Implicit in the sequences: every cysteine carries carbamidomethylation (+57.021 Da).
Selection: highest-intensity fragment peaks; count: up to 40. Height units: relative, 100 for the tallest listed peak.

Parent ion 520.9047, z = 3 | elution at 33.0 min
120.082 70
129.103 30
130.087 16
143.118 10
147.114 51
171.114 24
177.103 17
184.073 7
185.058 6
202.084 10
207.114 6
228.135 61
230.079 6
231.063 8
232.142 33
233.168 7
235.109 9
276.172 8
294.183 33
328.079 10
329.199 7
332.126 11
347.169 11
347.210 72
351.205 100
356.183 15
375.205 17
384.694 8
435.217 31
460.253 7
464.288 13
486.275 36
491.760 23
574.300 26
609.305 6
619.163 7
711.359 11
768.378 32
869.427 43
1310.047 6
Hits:
- NDDSFITGHNIDGR - 99%
Chemical formula: C64H97N21O25
Monoisotopic mass: 1559.6964 Da
Mass error: -2.7 ppm
Intensity explained: 37%
Cleavages seen: 9 of 13
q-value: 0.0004
Protein: Fatty acid synthase (LOC113498344, A0A7E5W0P0)
Protein positions: 877-890
Taxon: Trichoplusia ni
Order taken from the database: N1-D2, D3-F5, G13-R14
Fragment matches:
  232.142 y2 +GR
  347.169 y3 +D
  460.253 y4 +I
  574.300 y5 +N
  711.359 y6 +H
  356.183 y6^2
  768.378 y7 +G
  384.694 y7^2
  869.427 y8 +T
  435.217 y8^2
  491.760 y9^2 +I
  230.079 b2 +ND
  328.079 b3-NH3
  202.084 a2
  120.082 imm F

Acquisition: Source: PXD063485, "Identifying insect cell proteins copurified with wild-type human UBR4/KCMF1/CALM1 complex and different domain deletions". Organism: Trichoplusia ni. Conditions of this sample: strain: High Five cells; material: purified recombinant human UBR4/KCMF1/CALM1 complex with copurified insect proteins; extract: HisTrap affinity and size-exclusion purification. Proteolytic enzyme: trypsin. Fragmentation by HCD; spectra measured on Orbitrap Exploris 480.